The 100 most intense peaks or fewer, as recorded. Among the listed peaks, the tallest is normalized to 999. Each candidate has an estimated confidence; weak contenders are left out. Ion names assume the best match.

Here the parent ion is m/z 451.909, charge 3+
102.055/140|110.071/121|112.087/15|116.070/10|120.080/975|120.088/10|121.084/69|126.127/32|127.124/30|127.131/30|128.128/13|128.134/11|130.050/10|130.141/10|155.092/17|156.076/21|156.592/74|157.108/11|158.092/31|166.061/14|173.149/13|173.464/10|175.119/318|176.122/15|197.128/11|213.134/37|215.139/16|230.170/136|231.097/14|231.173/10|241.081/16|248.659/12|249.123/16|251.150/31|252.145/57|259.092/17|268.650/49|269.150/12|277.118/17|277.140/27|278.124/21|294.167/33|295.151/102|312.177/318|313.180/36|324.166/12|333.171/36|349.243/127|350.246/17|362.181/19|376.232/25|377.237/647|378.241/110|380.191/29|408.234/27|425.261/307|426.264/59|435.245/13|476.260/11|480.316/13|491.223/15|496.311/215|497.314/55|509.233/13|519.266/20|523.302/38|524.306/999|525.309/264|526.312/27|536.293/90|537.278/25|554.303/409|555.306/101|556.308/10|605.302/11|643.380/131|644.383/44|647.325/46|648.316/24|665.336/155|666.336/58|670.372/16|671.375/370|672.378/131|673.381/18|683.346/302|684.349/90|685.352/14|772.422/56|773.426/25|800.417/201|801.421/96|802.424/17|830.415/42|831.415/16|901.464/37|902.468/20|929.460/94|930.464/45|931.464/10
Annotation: 175.119 -> y1+, 312.177 -> y2+, 156.592 -> y2++, 425.261 -> y3+, 213.134 -> y3++, 554.303 -> y4+, 683.346 -> y5+, 830.415 -> y6+, 377.237 -> b1+, 524.306 -> b2+, 671.375 -> b3+, 800.417 -> b4+, 929.460 -> b5+, 157.108 -> y1-H2O+, 158.092 -> y1-NH3+, 294.167 -> y2-H2O+, 295.151 -> y2-NH3+, 408.234 -> y3-NH3+, 536.293 -> y4-H2O+, 537.278 -> y4-NH3+, 268.650 -> y4-H2O++, 665.336 -> y5-H2O+, 333.171 -> y5-H2O++, 349.243 -> a1+, 496.311 -> a2+, 643.380 -> a3+, 772.422 -> a4+, 901.464 -> a5+, 231.097 -> int. EE-CO, 241.081 -> int. EE-H2O, 249.123 -> int. FE-CO, 251.150 -> int. IH, 259.092 -> int. EE, 277.118 -> int. FE, 362.181 -> int. EIH-H2O, 380.191 -> int. EIH, 509.233 -> int. EEIH, 102.055 -> imm. E, 110.071 -> imm. H, 112.087 -> imm. R-NH3, 120.080 -> imm. F, 230.170 -> tag ion, 126.127 -> reporter ion, 127.124 -> reporter ion, 127.131 -> reporter ion, 128.128 -> reporter ion, 128.134 -> reporter ion, 130.141 -> reporter ion, 121.084 -> imm. F isotope, 176.122 -> y1+ isotope, 231.173 -> tag ion isotope, 269.150 -> y4-H2O++ isotope, 313.180 -> y2+ isotope, 350.246 -> a1+ isotope, 378.241 -> b1+ isotope, 426.264 -> y3+ isotope, 497.314 -> a2+ isotope, 525.309 -> b2+ isotope, 526.312 -> b2+ 2nd isotope, 555.306 -> y4+ isotope, 556.308 -> y4+ 2nd isotope, 644.383 -> a3+ isotope, 666.336 -> y5-H2O+ isotope, 672.378 -> b3+ isotope, 673.381 -> b3+ 2nd isotope, 684.349 -> y5+ isotope, 685.352 -> y5+ 2nd isotope, 773.426 -> a4+ isotope, 801.421 -> b4+ isotope, 802.424 -> b4+ 2nd isotope, 831.415 -> y6+ isotope, 902.468 -> a5+ isotope, 930.464 -> b5+ isotope, 931.464 -> b5+ 2nd isotope
Possible sequences:
1) [TMT6plex]-FFFEEIHR (prob. 99%)
Matched intensity: 94%; Cleavages seen: 7 of 7; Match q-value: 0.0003; Source protein: Uroporphyrinogen decarboxylase (CTHT_0053660, G0SBI1); Position in protein: 357-364; Measured neutral mass: 1352.705 Da; Order not shown by the fragments: none

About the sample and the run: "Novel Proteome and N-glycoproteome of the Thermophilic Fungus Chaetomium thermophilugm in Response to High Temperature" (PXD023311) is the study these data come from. The sample was prepared from Thermochaetoides thermophila. The peptides result from digestion with trypsin. Run on Q Exactive Plus, fragmented with HCD.